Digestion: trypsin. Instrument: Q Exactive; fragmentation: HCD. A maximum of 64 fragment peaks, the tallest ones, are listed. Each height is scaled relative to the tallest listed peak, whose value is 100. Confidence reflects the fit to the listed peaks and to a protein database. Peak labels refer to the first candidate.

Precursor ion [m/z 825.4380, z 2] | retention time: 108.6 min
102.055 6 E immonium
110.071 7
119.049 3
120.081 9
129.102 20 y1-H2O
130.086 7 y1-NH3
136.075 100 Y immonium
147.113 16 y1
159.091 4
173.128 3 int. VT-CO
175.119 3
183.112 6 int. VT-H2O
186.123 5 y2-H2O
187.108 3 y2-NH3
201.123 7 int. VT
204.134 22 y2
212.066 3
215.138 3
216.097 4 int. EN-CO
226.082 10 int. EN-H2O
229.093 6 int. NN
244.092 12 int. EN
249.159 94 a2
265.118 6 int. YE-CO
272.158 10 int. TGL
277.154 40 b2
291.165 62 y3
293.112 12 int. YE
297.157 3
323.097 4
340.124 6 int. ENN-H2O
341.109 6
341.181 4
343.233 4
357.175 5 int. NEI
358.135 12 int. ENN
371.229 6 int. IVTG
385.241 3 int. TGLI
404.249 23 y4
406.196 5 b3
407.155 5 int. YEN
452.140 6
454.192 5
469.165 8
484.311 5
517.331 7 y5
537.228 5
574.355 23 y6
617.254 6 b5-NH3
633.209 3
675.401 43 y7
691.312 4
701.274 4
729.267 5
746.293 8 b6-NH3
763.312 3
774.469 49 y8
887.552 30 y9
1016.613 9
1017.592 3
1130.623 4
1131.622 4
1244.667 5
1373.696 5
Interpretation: LYENNEIVTGLISGK
Posterior probability: 0.50
Close rivals: IYENNEIVTGLISGK (prob. 0.50)
Leucine and isoleucine cannot be told apart here.
Precursor neutral mass: 1648.861 Da